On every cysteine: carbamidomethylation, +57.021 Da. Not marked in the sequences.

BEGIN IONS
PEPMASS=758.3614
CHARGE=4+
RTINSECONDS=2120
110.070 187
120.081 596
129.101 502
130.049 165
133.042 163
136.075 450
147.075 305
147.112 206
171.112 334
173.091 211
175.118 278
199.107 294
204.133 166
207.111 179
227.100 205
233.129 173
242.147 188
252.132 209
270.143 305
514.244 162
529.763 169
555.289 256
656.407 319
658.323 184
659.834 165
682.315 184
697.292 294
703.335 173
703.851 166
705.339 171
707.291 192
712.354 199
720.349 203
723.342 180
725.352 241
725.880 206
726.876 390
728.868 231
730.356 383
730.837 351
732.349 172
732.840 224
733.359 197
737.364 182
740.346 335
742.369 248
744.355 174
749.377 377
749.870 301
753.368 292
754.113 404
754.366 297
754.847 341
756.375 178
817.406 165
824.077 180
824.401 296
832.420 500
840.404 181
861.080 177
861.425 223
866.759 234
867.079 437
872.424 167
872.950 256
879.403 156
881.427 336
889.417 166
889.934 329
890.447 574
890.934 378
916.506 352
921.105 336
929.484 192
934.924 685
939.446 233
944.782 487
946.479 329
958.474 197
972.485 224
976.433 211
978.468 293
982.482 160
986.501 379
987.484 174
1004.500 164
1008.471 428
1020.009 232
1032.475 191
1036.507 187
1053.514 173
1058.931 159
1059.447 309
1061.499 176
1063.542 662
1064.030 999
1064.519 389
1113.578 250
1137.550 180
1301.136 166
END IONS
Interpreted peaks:
imm(H)	110.07
imm(F)	120.08
imm(Y)	136.08
a2	171.11
y1	175.12
b2	199.11
a3	242.15
b3-H2O	252.13
b3	270.14
y14^3+	555.29
y19^3+	742.37
prec-NH3^4+	754.11
prec-NH3^4+ iso1	754.37
y14^2+	832.42
y22^3+	866.76
y15-NH3^2+	881.43
y15^2+	889.93
y23^3+	921.11
y24^3+	944.78
y16^2+	946.48
y25^3+	978.47
y17^2+	1020.01
y18^2+	1063.54
Peptide call: PTAYEDEVSFLDAHSRYHTVHELSAR (strong)
Formula: C133H196N38O44
Theoretical neutral mass: 3029.4268 Da
Backbone bonds with an ion: 11 of 25
Neutral mass: 3029.416 Da

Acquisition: The sample: run type: standard. Fragmentation technique: HCD. No biological sample was used; the peptides were synthesised.